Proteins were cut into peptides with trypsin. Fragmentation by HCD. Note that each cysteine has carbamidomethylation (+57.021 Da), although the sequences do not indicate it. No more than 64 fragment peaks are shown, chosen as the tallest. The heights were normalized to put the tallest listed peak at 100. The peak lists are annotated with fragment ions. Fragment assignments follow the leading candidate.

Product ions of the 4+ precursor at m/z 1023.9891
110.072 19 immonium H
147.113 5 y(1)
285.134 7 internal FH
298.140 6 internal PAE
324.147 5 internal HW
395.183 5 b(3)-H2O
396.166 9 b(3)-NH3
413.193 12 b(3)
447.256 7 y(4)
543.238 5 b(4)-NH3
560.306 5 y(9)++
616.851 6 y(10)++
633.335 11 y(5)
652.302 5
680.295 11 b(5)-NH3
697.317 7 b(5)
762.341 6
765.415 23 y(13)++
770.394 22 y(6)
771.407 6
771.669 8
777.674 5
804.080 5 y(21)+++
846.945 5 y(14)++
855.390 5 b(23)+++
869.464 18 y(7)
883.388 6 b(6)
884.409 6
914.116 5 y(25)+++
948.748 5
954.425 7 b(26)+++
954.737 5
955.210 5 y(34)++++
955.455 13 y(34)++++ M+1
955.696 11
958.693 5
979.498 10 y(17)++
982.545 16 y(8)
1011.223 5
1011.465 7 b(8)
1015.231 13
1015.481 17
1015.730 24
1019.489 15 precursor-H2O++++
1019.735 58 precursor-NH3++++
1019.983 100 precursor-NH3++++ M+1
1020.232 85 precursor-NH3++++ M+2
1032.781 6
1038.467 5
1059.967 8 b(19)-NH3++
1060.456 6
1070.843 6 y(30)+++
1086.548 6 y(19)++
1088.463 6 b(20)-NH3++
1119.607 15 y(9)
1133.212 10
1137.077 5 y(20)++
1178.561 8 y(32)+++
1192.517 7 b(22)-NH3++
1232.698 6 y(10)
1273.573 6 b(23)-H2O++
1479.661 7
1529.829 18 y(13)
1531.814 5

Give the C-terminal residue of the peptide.
K = lysine.

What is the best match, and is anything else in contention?
QFHFHWGAVNEGGSEHTVDGHAYPAELHLVHWNSVK [99%]